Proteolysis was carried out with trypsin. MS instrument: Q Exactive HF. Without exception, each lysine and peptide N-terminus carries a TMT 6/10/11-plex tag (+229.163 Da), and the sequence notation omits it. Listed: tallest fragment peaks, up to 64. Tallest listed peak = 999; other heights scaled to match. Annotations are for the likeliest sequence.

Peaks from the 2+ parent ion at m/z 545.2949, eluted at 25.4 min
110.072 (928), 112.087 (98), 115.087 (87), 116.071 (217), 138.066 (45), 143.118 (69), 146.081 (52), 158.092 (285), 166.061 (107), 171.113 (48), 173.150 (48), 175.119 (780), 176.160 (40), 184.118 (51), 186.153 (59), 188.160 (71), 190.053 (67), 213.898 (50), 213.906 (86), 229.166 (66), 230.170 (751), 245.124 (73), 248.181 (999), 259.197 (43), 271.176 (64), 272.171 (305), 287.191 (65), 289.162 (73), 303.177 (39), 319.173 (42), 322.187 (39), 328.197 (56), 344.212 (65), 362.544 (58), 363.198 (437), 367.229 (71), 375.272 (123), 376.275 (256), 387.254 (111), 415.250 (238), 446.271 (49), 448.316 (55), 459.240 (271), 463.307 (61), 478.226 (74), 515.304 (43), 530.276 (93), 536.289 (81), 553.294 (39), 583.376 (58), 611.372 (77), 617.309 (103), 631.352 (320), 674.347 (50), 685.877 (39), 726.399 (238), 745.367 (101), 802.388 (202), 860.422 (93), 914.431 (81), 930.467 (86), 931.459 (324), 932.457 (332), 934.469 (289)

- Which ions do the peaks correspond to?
  immonium R-NH3: 112.087
y1-NH3: 158.092
y1: 175.119
cleaved tag: 230.170
a1: 259.197
y2-NH3: 271.176
b1: 287.191
y3-NH3: 328.197
b2: 344.212
b3: 459.240
b4: 530.276
p-H2O++: 536.289
b5: 617.309
y6: 631.352
b6: 745.367
b7: 802.388

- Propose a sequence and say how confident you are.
  #1 GGDASQGLR (99%)
Apparently also in the isolation window: GGAPVDTSR, 2+, precursor 544.80. Ions: y3 363.198, b3 415.250, y4 478.226, b5 611.372, y6 674.347, b6 726.399